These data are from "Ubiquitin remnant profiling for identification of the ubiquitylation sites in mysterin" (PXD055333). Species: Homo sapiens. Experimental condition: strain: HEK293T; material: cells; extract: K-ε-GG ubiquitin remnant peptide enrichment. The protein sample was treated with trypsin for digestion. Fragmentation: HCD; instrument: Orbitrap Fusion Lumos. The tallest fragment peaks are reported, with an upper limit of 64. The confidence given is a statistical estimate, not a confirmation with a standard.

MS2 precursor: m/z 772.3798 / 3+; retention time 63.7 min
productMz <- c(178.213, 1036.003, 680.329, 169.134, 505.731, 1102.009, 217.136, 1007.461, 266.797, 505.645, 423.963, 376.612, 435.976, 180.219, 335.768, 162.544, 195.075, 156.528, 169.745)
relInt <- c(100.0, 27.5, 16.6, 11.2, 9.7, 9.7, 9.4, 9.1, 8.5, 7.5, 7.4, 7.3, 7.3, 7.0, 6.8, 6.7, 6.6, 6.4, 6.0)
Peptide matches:
- IMTEK[GG]LHNQVNGTEWSWK - tentative
Neutral mass: 2314.118 Da
Annotated peaks: a_2 217.136; y_8 1007.461; y_16(2+) 1036.003